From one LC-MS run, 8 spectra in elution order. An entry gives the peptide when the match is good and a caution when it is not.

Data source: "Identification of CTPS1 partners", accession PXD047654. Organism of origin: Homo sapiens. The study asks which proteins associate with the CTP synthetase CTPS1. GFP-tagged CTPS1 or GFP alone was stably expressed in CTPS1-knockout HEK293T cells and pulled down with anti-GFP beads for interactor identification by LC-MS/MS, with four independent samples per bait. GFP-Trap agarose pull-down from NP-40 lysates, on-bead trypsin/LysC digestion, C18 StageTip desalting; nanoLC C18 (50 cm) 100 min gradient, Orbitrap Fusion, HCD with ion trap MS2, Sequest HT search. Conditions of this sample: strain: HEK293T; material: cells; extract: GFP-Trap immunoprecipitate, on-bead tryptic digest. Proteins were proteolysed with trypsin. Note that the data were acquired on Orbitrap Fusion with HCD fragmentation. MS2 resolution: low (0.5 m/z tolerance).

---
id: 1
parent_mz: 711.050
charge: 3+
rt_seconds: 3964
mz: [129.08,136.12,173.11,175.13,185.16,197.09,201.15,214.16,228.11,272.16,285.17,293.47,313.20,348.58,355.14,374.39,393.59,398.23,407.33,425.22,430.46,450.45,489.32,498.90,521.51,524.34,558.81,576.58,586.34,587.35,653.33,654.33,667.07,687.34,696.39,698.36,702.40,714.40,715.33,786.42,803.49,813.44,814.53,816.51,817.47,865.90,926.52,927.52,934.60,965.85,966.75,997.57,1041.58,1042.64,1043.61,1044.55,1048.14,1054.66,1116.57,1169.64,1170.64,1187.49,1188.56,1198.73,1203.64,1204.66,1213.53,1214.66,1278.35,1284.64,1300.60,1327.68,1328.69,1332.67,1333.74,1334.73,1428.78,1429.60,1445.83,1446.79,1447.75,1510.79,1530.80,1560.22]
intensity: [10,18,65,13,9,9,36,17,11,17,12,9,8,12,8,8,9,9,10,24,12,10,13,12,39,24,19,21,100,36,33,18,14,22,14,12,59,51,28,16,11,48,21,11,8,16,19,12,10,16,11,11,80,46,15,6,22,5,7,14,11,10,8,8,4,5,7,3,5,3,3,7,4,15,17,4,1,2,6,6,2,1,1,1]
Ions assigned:
175.13: y1
374.39: y3
816.51: y7
1041.58: y9
521.51: y9^2
1169.64: y10
1332.67: y11
667.07: y11^2
1445.83: y12
558.81: y14^3
865.90: y15^2
965.85: y17^2
201.15: b2
272.16: b3
1187.49: b11
1428.78: b13
228.11: y2-H2O
926.52: y8-H2O
576.58: y10-H2O^2
934.60: b17-H2O^2
173.11: a2
714.40: y12-H2O^2 or b13^2
136.12: immonium Y
927.52: y8-H2O+i
1042.64: y9+i
1170.64: y10+i
1188.56: b11+i
1446.79: y12+i
Proposed sequence: SLAEGN(deam)LLYQPQLDTLKAR
Estimated probability: 0.45
Lower-ranked matches: SLAEGNLLYQ(deam)PQLDTLKAR (0.40); SLAEGNLLYQPQ(deam)LDTLKAR (0.05)

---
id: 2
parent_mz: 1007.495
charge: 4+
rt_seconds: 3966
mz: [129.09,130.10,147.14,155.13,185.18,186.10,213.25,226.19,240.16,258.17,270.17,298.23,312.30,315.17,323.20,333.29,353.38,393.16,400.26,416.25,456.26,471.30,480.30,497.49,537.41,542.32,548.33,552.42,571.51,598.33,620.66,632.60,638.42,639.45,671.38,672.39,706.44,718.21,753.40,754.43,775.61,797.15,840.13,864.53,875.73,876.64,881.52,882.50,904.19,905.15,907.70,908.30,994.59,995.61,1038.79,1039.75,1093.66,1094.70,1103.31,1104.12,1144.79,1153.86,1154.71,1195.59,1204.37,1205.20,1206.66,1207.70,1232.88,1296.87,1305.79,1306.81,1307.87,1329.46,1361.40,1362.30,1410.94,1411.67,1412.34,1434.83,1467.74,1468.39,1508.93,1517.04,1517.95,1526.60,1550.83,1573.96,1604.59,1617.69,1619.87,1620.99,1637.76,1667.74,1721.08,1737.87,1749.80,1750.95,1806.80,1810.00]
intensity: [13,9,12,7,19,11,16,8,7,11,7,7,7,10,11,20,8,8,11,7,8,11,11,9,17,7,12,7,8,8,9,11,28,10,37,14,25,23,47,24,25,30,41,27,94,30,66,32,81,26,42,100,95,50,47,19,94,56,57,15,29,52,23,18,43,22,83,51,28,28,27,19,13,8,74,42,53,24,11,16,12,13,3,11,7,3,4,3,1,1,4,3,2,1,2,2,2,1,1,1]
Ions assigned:
147.14: y1
333.29: y3
480.30: y4
537.41: y5
638.42: y6
753.40: y7
881.52: y8
994.59: y9
1093.66: y10
1206.66: y11
1305.79: y12
1434.83: y13
1619.87: y15
1296.87: y25^2
258.17: b2
400.26: b4
471.30: b5
542.32: b6
671.38: b7
1550.83: b15
1038.79: b21^2
1103.31: b22^2
1153.86: b23^2
1361.40: b27^2
908.30: b27^3
1410.94: b28^2
1467.74: b29^2
1573.96: b31^2
315.17: y3-H2O
864.53: y8-NH3
240.16: b2-H2O
312.30: b3-NH3
1195.59: b24-H2O^2
718.21: y13^2 or b14^2
639.45: y6+i
672.39: b7+i
754.43: y7+i
882.50: y8+i
995.61: y9+i
1094.70: y10+i
1207.70: y11+i
1306.81: y12+i
1620.99: y15+i
Proposed sequence: KEAAAAEPPREN(deam)GLDEAGPGDETTGQEVIVIQDTGFSVK
Estimated probability: 0.55
Lower-ranked matches: KEAAAAEPPRENGLDEAGPGDETTGQEVIVIQDTGFSVK via the M+1 peak (0.40)

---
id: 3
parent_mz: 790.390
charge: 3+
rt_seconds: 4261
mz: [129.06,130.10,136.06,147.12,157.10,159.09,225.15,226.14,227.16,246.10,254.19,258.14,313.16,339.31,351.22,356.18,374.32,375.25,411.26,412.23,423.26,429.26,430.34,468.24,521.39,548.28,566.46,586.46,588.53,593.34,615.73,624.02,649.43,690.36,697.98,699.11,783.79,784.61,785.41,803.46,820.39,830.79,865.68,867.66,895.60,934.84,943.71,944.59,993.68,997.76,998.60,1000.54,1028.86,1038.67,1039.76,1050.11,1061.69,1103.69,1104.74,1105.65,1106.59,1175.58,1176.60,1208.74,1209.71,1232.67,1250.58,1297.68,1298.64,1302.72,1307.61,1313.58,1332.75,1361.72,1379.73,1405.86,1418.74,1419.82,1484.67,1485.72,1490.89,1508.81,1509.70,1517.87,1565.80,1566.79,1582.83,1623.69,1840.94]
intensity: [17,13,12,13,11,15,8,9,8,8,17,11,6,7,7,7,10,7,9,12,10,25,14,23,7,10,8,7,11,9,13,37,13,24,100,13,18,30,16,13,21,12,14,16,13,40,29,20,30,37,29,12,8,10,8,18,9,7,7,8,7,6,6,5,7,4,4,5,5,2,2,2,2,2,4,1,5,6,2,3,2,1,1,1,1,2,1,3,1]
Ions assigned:
147.12: y1
423.26: y3
1175.58: y9
624.02: y10^2
1361.72: y11
1418.74: y12
1565.80: y13
783.79: y13^2
1840.94: y15
429.26: b3
803.46: b6
1419.82: b12
649.43: b16^3
129.06: y1-H2O
258.14: y2-H2O
411.26: b3-H2O
412.23: b3-NH3
1176.60: b10-NH3
588.53: y9^2 or b10-H2O^2
136.06: immonium Y
159.09: immonium W
Proposed sequence: QYHVQFFGDAPERAWIFEK via the M+1 peak
Estimated probability: 0.99

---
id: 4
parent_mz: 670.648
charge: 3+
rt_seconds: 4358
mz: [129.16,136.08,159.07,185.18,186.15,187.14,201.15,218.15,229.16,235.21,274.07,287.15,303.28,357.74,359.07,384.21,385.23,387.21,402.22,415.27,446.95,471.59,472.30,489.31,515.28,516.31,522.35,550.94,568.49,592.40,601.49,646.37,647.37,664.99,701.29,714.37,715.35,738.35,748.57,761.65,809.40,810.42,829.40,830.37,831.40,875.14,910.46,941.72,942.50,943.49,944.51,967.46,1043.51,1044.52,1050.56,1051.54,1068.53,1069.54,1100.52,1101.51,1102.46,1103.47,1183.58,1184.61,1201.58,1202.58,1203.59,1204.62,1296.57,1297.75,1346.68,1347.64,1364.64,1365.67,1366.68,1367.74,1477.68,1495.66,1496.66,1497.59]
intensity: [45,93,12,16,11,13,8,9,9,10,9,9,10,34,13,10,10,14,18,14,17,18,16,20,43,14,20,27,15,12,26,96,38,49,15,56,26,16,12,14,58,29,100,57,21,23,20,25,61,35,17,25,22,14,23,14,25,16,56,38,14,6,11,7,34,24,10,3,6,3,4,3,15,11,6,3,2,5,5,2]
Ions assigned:
910.46: y8
967.46: y9
1183.58: y11
592.40: y11^2
1296.57: y12
941.72: y18^2
714.37: b7
357.74: b7^2
1043.51: b10
522.35: b10^2
1100.52: b11
550.94: b11^2
159.07: y1-NH3
287.15: y2-H2O
664.99: p-H2O^3
715.35: b7+i
1044.52: b10+i
1101.51: b11+i
1184.61: y11+i
1297.75: y12+i
Proposed sequence: KLESQAGICLGDSQGMSER(cit)
Estimated probability: 0.65
Lower-ranked matches: KLESQAGICLGDSQ(deam)GMSER (0.25)

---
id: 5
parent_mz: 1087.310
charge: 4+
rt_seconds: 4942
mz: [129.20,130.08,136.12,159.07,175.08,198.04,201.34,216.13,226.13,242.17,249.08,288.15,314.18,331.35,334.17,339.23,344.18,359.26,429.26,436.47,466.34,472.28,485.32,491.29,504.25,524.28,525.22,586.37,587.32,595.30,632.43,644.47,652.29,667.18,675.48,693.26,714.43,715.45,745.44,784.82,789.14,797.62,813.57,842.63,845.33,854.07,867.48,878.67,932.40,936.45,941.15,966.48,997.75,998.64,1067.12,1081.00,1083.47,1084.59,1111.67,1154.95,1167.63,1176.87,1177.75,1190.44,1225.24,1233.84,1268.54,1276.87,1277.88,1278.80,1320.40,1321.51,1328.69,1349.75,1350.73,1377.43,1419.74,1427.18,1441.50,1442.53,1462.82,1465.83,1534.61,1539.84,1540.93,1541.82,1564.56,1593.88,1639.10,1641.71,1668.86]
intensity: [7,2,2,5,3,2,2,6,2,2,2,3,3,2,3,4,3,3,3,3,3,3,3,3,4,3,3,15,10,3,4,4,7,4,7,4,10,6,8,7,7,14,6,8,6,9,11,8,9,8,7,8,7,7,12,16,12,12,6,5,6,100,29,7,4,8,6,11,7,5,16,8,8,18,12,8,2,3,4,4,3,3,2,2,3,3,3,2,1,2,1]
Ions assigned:
175.08: y1
466.34: y3
595.30: y4
878.67: y7
1349.75: y12
675.48: y12^2
1462.82: y13
1176.87: y22^2
1276.87: y24^2
1320.40: y25^2
1441.50: y27^2
216.13: b2
867.48: b8
1593.88: b14
797.62: b14^2
854.07: b15^2
997.75: b18^2
1081.00: b20-H2O^2 or b20-NH3^2
136.12: immonium Y
159.07: immonium W
1350.73: y12+i
Proposed sequence: SKPSEPIQPVNTWEISSLPSSTVTSETLPSSLSPSVEKYR via the M+1 peak
Estimated probability: 0.90

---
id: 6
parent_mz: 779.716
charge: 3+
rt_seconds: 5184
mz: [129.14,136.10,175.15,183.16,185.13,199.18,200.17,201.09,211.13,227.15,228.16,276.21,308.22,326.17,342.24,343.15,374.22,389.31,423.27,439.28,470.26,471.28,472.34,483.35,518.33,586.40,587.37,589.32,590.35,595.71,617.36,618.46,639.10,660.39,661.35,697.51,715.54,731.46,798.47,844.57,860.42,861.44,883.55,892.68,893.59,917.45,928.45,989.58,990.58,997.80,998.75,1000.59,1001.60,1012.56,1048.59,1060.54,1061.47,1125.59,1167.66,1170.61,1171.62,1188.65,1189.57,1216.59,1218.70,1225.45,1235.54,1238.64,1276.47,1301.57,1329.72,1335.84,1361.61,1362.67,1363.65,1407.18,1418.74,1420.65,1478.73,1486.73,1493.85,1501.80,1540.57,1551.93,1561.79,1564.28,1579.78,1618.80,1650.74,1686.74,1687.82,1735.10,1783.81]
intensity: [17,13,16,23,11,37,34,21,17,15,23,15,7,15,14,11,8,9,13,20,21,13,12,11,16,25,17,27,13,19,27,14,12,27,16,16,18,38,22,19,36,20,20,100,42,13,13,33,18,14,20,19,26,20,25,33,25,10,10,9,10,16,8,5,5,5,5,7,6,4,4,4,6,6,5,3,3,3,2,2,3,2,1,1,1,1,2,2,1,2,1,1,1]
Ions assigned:
175.15: y1
276.21: y2
389.31: y3
518.33: y4
660.39: y6
731.46: y7
860.42: y8
989.58: y9
1060.54: y10
1188.65: y11
1418.74: y13
1618.80: y15
228.16: b2
917.45: b8
1048.59: b9
1170.61: y11-H2O
1171.62: y11-NH3
211.13: b2-NH3
326.17: b3-NH3
1329.72: b12-NH3
589.32: y5 or b5
861.44: y8+i
990.58: y9+i
1061.47: y10+i
1189.57: y11+i
Proposed sequence: NLDVM(ox)KEAMVQAEEAAAEITR via the M+2 peak
Estimated probability: 0.98

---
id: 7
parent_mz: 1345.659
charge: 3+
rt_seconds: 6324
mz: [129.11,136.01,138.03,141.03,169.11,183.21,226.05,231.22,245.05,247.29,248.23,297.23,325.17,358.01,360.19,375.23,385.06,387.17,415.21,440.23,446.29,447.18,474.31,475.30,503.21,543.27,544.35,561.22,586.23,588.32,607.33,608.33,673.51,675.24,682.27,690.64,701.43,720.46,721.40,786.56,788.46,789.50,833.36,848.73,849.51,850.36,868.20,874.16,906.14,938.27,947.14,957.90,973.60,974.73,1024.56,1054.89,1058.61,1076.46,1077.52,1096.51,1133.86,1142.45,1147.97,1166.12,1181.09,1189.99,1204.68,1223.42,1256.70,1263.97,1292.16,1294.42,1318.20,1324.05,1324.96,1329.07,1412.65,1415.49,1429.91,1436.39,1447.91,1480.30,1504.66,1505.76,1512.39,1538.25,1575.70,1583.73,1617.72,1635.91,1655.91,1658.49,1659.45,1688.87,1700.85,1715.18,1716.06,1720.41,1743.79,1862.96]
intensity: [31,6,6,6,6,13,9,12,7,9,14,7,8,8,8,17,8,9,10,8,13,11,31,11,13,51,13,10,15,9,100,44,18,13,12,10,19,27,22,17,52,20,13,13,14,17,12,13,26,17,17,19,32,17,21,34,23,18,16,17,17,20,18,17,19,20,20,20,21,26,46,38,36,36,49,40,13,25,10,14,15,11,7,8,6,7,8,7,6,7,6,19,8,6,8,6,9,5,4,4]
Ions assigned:
248.23: y2
607.33: y5
720.46: y6
849.51: y7
1076.46: y9
1504.66: y13
375.23: b3
474.31: b4
588.32: b6
701.43: b7
788.46: b8
1688.87: b16
973.60: b18^2
1054.89: b19^2
1480.30: b27^2
1658.49: b30^2
129.11: y1-H2O
231.22: y2-NH3
1058.61: y9-H2O
1743.79: y31-H2O^2
446.29: a4
1575.70: b15 or y27^2
136.01: immonium Y
475.30: b4+i
608.33: y5+i
789.50: b8+i
1505.76: y13+i
Proposed sequence: KVFVGGLSPDTSEEQ(deam)IKEYFGAFGEIENIELPM(ox)DTK
Estimated probability: 0.75
Lower-ranked matches: KVFVGGLSPDTSEEQIKEYFGAFGEIENIELPM(ox)DTK via the M+1 peak (0.05)

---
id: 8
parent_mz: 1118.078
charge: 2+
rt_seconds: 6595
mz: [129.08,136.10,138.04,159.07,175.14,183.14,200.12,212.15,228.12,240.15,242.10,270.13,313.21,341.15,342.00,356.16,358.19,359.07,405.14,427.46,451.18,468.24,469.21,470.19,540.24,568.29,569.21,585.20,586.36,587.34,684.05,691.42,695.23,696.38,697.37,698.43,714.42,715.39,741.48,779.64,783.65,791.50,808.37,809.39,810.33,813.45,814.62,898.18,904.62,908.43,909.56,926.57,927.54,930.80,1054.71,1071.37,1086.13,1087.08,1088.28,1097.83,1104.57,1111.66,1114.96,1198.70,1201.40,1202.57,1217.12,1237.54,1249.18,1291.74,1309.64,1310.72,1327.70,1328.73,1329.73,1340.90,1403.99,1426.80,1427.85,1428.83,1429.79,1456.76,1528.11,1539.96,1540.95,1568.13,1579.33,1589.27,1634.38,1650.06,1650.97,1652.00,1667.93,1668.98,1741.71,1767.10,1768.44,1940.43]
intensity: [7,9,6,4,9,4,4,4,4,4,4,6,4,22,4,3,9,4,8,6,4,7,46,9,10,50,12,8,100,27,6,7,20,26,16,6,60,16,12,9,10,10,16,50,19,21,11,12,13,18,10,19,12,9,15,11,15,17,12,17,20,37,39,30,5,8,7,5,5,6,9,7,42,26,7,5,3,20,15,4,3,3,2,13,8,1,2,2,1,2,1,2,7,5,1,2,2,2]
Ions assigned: no assignments
Proposed sequence: none found